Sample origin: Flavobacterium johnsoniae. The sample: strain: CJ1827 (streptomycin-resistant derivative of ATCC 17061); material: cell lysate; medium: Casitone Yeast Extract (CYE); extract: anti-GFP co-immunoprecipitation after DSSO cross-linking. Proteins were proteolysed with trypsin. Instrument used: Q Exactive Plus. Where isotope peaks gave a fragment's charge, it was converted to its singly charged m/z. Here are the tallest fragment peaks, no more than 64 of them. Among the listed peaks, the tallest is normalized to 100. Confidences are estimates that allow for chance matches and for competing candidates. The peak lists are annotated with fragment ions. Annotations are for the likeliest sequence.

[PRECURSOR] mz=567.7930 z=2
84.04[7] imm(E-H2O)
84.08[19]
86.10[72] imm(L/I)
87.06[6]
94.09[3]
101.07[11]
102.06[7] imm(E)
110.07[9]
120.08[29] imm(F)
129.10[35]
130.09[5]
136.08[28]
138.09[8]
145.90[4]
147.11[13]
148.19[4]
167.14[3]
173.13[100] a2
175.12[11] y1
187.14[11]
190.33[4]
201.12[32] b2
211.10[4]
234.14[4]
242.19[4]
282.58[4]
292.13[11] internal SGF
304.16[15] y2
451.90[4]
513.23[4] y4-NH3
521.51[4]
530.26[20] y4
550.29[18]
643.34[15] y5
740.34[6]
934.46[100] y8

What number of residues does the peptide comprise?
A total of 10 residues.

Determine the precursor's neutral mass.
First m/z − 1.00728, then × 2: 1133.571 Da.

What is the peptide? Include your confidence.
TVSGFLPEER
Confidence: 99%
Alternatives: none found

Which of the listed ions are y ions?
y1, y2, y4, y5 and y8.

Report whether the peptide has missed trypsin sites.
Zero missed sites.

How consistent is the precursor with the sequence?
The error is -0.2 ppm relative to the theoretical m/z of 567.7931.